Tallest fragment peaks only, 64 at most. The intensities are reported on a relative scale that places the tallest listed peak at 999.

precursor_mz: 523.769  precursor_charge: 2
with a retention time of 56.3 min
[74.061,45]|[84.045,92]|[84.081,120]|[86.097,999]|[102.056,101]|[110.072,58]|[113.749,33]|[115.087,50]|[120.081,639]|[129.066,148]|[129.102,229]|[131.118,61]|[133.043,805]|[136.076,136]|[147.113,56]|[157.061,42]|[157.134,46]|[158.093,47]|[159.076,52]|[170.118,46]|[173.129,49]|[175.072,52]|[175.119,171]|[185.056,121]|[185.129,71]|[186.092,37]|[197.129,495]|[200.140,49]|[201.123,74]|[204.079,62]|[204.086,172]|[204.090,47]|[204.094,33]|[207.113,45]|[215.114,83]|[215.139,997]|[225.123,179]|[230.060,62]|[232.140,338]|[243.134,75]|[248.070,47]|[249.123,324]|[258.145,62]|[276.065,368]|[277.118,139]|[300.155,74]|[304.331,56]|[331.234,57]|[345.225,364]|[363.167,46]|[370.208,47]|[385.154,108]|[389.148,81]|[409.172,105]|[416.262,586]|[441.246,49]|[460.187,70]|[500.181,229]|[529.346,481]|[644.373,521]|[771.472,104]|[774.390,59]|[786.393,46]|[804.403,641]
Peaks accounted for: 175.119 = y1; 232.140 = y2; 345.225 = y3; 416.262 = y4; 529.346 = y5; 644.373 = y6; 804.403 = y7; 243.134 = b2; 158.093 = y1-NH3; 215.114 = y2-NH3; 786.393 = y7-H2O; 225.123 = b2-H2O; 385.154 = b3-H2O; 500.181 = b4-H2O; 102.056 = a1; 215.139 = a2; 157.134 = internal LA-CO; 185.129 = internal LA; 248.070 = internal C[Carbamidomethyl]D-CO; 276.065 = internal C[Carbamidomethyl]D; 300.155 = internal DLA; 389.148 = internal IC[Carbamidomethyl]D; 460.187 = internal C[Carbamidomethyl]DLA; 84.045 = imm(E-H2O); 86.097 = imm(L/I); 133.043 = imm(C(cam))
Best hit: EIC[Carbamidomethyl]DLALGR
Confidence: 99%
Mods: carbamidomethylation on C3
Molecular formula: C43H75N13O15S
Intensity explained: 65%
Bond coverage: 7 of 8
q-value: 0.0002
Precursor neutral mass: 1045.523 Da
Residues the ladder does not order: E1-I2

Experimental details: enzyme=trypsin. Instrument: Q Exactive.